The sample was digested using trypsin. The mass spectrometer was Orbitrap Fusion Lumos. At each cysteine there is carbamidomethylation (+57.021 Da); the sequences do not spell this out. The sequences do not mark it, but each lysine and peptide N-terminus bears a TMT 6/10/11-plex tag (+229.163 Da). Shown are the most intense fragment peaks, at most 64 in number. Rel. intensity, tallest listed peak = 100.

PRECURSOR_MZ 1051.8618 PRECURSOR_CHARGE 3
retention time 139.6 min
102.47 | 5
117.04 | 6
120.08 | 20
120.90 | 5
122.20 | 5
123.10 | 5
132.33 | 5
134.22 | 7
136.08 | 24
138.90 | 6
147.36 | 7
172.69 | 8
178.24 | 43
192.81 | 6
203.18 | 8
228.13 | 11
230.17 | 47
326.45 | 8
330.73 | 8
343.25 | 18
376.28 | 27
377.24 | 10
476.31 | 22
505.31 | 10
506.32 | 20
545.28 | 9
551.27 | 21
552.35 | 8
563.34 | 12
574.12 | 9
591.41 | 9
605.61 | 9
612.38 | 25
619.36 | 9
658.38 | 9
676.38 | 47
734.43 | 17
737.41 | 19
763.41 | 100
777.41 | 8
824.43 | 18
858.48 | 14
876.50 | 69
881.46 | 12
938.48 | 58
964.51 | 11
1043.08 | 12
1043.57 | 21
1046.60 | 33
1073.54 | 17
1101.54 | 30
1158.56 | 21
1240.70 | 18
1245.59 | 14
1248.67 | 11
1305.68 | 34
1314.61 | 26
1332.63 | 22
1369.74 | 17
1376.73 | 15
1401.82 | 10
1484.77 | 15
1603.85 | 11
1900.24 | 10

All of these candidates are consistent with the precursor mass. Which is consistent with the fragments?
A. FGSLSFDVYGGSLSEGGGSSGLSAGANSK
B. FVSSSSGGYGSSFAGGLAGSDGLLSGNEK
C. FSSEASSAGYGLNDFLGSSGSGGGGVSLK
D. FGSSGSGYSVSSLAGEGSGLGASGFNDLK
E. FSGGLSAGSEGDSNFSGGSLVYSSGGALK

Answer: B
Per candidate, the matched b and y ions number 2 for A, 22 for B, 2 for C, 5 for D and 2 for E.

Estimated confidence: 99%
Assignments:
376.28,y(1)
505.31,y(2)
619.36,y(3)
676.38,y(4)
763.41,y(5)
876.50,y(6)
1046.60,y(8)
1248.67,y(10)
1305.68,y(11)
1376.73,y(12)
1603.85,y(15)
377.24,b(1)
476.31,b(2)
563.34,b(3)
737.41,b(5)
824.43,b(6)
881.46,b(7)
938.48,b(8)
1101.54,b(9)
1158.56,b(10)
1245.59,b(11)
1332.63,b(12)
658.38,y(4)-H2O
858.48,y(6)-H2O
1314.61,b(12)-H2O
1073.54,a(9)
228.13,int. GGL
120.08,immonium F
136.08,immonium Y
230.17,tag ion